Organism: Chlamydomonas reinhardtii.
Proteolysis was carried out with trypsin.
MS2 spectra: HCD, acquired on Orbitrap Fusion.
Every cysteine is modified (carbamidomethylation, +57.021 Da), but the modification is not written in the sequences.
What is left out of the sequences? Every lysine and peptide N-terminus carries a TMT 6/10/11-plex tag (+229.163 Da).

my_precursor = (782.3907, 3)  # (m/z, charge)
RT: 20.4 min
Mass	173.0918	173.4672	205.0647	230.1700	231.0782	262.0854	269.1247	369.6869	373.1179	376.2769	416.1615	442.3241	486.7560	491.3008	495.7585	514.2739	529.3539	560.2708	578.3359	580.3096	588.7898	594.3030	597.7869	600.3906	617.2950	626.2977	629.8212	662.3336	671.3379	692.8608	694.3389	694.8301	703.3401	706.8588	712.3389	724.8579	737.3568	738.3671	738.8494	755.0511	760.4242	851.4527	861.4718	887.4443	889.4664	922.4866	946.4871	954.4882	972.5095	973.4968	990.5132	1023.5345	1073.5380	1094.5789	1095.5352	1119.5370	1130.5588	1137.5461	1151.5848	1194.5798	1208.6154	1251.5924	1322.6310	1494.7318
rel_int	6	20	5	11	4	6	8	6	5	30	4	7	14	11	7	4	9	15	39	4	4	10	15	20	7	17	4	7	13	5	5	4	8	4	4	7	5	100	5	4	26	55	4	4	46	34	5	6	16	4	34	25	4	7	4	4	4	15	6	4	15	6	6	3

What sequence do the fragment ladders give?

Charge 3+ and m/z 782.3907 put the neutral mass of the precursor at 2344.150 Da.

y series | from C-terminus | start H2O + H+ (19.018):
y1 376.2769: +357.2591 = K(+229.16)
y2 491.3008: +115.0239 = D
y3 578.3359: +87.0351 = S
y4 738.3671: +160.0312 = C(+57.02)
y5 851.4527: +113.0856 = L/I
y6 922.4866: +71.0339 = A
y7 1023.5345: +101.0479 = T
y8 1094.5789: +71.0444 = A
y9 1151.5848: +57.0059 = G
y10 1208.6154: +57.0306 = G
Gap from the last y ion to MH+: 1136.54 = an unresolved gap

Take a proton (1.007) as the start and read the b series from the N-terminus:
b2 442.3241: +441.3168 = perhaps L/I + V, after taking off the terminal +229.16 (order unknown)
b3 529.3539: +87.0298 = S
b4 600.3906: +71.0367 = A
b5 760.4242: +160.0336 = C(+57.02)
b6 889.4664: +129.0422 = E
b7 990.5132: +101.0468 = T
b8 1137.5461: +147.0329 = M(+15.99)
b9 1194.5798: +57.0337 = G
b10 1251.5924: +57.0126 = G
b11 1322.6310: +71.0386 = A

So far the sequence reads (441.3168 Da)SACETM(ox)GGATALCSDK, with masses in place of the unread parts. L stands for leucine or isoleucine, which have the same mass.

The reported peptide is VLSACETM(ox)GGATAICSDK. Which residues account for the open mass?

The gap of 441.3168 is (tmt)-VL, calculated 441.315.
The peptide's calculated mass is 2344.148 Da.

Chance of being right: 99%
Fragment assignments:
- internal-AT, 173.0918
- internal-M(ox)G, 205.0647
- intact tag, 230.1700
- internal-M(ox)GG, 262.0854
- y4(2+), 369.6869
- y1, 376.2769
- b2, 442.3241
- y2, 491.3008
- b3, 529.3539
- y3, 578.3359
- b4, 600.3906
- y4, 738.3671
- b5, 760.4242
- y5, 851.4527
- a6, 861.4718
- b6, 889.4664
- y6, 922.4866
- b7-18, 972.5095
- b7, 990.5132
- y7, 1023.5345
- y8, 1094.5789
- b8-18, 1119.5370
- b8, 1137.5461
- y9, 1151.5848
- b9, 1194.5798
- y10, 1208.6154
- b10, 1251.5924
- b11, 1322.6310